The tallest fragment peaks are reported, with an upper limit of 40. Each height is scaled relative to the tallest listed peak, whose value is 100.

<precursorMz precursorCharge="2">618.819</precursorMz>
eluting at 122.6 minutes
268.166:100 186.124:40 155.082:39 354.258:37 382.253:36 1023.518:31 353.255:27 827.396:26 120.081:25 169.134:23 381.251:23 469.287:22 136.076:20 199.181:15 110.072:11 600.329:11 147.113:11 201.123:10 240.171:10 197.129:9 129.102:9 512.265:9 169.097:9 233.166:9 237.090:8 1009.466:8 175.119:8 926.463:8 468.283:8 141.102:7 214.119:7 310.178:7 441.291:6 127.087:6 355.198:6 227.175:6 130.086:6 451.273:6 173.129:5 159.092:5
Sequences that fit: {"NVPVSVMESFK": 0.80, "something unlisted": 0.20}
Explained peaks:
| m/z | ion |
|---|---|
| 186.124 | a2 |
| 1023.518 | y9 |
| 827.396 | y7 |
| 120.081 | F immonium |
| 147.113 | y1 |
| 129.102 | y1-H2O |
| 512.265 | y9++ |
| 926.463 | y8 |
| 214.119 | b2 |
| 130.086 | y1-NH3 |

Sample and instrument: Sample details: organism: Gallus gallus; fraction: high-pH fraction 7. The protease here was trypsin. These are HCD spectra acquired on Q Exactive.